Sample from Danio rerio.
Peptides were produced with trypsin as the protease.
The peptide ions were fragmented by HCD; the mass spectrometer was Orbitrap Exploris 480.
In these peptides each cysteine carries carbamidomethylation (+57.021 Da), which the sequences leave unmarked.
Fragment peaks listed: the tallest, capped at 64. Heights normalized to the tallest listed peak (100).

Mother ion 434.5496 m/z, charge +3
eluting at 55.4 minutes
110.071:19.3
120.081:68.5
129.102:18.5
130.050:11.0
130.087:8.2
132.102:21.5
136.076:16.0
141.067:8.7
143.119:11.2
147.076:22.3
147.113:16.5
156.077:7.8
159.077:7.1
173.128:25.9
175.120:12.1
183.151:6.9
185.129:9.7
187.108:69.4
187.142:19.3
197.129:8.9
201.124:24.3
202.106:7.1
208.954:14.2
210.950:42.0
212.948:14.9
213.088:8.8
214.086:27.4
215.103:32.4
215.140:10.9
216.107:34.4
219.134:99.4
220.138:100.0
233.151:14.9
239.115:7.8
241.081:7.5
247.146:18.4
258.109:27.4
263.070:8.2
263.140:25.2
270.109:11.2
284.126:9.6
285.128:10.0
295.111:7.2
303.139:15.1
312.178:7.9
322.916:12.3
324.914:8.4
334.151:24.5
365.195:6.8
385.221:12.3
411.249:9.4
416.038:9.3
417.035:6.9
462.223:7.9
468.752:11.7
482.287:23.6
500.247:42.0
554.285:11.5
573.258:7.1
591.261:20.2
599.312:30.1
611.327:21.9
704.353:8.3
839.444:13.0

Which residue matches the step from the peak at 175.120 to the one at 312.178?
Delta = 137.058; match: histidine (H) (residue mass 137.059).

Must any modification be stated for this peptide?
Yep: oxidation on M2.

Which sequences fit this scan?
FM(+15.99)APDIEAVHR - very high

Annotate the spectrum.
110.07  immonium H
120.08  immonium F
175.12  y1
295.11  b2
312.18  y2
411.25  y3
468.75  y8^2
482.29  y4
611.33  y5
839.44  y7